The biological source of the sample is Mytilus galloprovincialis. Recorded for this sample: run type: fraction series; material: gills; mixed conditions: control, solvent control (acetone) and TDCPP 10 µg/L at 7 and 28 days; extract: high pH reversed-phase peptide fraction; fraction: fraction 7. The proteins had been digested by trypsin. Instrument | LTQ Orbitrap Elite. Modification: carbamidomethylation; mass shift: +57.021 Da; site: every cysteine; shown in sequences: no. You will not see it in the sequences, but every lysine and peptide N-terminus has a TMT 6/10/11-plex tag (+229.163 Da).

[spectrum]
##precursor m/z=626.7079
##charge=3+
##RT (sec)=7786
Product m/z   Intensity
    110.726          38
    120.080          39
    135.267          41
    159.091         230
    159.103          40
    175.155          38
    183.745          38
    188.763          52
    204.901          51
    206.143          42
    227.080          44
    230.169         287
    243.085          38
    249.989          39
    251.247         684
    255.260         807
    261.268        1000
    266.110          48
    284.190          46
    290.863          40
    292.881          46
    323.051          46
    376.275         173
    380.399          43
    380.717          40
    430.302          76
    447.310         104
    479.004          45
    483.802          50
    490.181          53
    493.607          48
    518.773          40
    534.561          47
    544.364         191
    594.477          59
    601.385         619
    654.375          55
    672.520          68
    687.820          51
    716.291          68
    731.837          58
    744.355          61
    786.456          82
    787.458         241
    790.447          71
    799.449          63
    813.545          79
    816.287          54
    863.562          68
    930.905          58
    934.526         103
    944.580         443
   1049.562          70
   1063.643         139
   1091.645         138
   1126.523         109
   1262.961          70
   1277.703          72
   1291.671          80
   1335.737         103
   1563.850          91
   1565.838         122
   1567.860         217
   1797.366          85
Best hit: KIEDFWGPAK (very high)
Mods: only the fixed ones | Theoretical neutral mass: 1877.1020 Da | Bonds covered: 8 of 9 | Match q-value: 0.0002 | Observed mass: 1877.102 Da | Residues the ladder does not order: I2-E3
Assignments:
y1+ +K 376.28
y2+ +A 447.31
y3+ +P 544.36
y4+ +G 601.39
y5+ +W 787.46
y6+ +F 934.53
y7+ +D 1049.56
y9+ +IE 1291.67
b4+ 944.58
b5+ +F 1091.65
a2+ 672.52
immonium F 120.08
immonium W 159.09
whole tag 230.17